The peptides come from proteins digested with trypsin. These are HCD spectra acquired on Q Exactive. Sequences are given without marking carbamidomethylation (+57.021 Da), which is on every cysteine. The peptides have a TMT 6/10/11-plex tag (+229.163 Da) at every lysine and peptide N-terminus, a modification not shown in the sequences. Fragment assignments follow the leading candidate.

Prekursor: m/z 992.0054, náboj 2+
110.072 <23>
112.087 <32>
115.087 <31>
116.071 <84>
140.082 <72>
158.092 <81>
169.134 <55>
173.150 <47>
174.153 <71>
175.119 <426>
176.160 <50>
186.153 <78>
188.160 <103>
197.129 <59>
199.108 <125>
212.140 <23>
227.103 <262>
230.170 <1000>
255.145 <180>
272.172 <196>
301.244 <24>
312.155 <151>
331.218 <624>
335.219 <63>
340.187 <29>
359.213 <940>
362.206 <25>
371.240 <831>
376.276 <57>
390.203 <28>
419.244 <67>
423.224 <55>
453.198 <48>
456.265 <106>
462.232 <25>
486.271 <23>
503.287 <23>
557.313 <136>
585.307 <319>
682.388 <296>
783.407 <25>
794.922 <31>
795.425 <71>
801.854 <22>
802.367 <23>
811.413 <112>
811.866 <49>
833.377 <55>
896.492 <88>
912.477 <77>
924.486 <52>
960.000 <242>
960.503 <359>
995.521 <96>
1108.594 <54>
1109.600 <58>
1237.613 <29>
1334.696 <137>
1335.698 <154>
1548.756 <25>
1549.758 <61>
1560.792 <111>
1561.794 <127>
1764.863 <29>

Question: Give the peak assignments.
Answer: {"112.087": "immonium R-NH3", "158.092": "y1-NH3", "169.134": "int(PV-CO)", "175.119": "y1", "197.129": "int(PV)", "199.108": "int(PE-CO)", "227.103": "int(PE)", "230.170": "tag ion", "255.145": "y2-NH3", "272.172": "y2", "312.155": "int(PVD)", "331.218": "a1", "340.187": "int(PEI)", "359.213": "b1", "371.240": "y3", "453.198": "int(PEPE)", "456.265": "b2", "486.271": "y4", "557.313": "a3", "585.307": "b3", "682.388": "y6", "896.492": "a6", "912.477": "y8", "924.486": "b6", "960.000": "parent-CH4SO 2+", "960.503": "parent-CH4SO 2+ isotope", "995.521": "y9-CH4SO", "1108.594": "y10-CH4SO", "1109.600": "y10-CH4SO isotope", "1237.613": "b9-CH4SO", "1334.696": "y12-CH4SO", "1335.698": "y12-CH4SO isotope", "1548.756": "b12-CH4SO", "1560.792": "y14-CH4SO", "1561.794": "y14-CH4SO isotope"}

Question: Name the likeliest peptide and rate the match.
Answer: {"EPEPEIM(ox)TEPVDVPR": "99%"}

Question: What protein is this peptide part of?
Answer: Ankyrin repeat domain-containing protein 1 (Ankrd1, Q9CR42), residues 109 to 123.